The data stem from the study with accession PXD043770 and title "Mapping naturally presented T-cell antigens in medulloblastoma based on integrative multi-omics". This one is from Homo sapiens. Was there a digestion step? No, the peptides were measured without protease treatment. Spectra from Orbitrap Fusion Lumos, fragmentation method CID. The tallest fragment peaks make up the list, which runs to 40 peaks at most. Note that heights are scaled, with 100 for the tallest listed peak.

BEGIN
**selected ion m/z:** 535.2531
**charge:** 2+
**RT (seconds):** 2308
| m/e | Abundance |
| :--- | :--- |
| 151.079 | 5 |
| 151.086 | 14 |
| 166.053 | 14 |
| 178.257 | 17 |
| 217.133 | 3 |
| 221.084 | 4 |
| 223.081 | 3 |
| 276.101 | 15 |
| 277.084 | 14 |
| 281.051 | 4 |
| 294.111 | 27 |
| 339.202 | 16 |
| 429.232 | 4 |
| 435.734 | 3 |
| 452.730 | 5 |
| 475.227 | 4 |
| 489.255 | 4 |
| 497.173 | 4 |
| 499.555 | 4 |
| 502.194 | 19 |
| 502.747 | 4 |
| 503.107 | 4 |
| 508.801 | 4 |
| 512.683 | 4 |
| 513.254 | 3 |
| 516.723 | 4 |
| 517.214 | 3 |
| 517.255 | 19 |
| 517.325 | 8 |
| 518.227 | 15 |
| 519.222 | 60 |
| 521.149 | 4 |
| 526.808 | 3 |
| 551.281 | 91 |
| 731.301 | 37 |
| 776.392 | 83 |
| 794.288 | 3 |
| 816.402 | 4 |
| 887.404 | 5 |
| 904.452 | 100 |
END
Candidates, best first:
1. LPQPDPQQM[Oxidation]: 98%
Mods: oxidation on M9 | Molecular formula: C45H72N12O16S | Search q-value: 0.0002 | Protein match: Ubiquitin-like modifier-activating enzyme 7 (UBA7, P41226) | Taxon: Homo sapiens | Residues the ladder does not order: L1-Q3, P4-D5, P6-Q7
Fragment ions: 166.05 (y1), 276.10 (y2-H2O), 277.08 (y2-NH3), 294.11 (y2), 339.20 (b3), 502.19 (y4-NH3), 519.22 (y4), 551.28 (b5), 731.30 (y6), 776.39 (b7), 904.45 (b8)